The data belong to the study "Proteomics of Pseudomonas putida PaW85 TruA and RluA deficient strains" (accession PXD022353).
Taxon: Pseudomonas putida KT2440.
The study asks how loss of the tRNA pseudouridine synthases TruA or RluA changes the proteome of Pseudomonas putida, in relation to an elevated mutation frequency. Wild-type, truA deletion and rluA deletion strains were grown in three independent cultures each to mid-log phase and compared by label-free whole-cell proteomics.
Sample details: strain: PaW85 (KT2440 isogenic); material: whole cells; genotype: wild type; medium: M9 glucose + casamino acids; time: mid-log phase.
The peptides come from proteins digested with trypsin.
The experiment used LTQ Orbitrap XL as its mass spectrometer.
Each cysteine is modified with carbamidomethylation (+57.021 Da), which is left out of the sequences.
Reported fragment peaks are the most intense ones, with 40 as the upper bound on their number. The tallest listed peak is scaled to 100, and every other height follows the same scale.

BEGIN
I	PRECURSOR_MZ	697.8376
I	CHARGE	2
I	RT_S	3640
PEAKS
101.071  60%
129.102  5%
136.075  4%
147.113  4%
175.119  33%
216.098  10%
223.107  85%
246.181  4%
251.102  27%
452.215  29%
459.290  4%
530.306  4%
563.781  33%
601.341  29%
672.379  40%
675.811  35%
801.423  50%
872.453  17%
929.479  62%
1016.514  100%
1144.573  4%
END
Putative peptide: SYQSGAEAANAAVR
ID confidence: 99%
Modifications: none | Molecular formula: C57H91N19O22 | Calculated monoisotopic mass: 1393.6586 Da | Share of listed intensity explained: 87% | Cleavages seen: 9 of 13 | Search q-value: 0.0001 | Species: Pseudomonas putida | Precursor neutral mass: 1393.661 Da
Fragment assignments: imm Q (101.07), imm Y (136.08), y1 (175.12), int QS (216.10), a2 (223.11), b2 (251.10), y5 (530.31), y12-H2O++ (563.78), y6 (601.34), y7 (672.38), y8 (801.42), y9 (872.45), y10 (929.48), y11 (1016.51), y12 (1144.57)